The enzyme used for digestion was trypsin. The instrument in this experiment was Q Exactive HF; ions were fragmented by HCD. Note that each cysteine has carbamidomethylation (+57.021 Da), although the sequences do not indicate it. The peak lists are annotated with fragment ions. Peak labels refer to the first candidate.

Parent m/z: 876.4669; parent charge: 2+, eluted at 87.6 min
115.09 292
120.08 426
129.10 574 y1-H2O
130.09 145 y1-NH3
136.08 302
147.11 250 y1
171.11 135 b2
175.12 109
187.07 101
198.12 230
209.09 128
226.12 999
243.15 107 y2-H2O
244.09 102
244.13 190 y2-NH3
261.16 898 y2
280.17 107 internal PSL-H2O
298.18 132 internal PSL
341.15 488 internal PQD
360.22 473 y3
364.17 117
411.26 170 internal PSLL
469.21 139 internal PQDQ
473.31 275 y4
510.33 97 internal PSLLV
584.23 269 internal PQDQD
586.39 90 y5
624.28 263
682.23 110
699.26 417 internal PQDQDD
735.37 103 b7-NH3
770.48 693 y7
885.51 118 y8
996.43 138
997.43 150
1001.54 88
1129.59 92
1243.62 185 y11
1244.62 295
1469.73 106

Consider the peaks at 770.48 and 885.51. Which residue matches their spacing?
Between the peaks lies a gap of 115.03, matching aspartate (D), for which the residue mass is 115.03.

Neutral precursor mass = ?
1750.919 Da [(m/z − 1.00728) × 2].

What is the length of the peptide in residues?
It contains 16 residues.

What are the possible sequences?
LGLPQDQDDPSLLVNK (confidence 99%)

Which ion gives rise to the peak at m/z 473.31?
The ion y4 gives the peak at m/z 473.31; it corresponds to the last 4 residues (LVNK), charge 1+.

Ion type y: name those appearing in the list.
y1, y2, y3, y4, y5, y7, y8 and y11.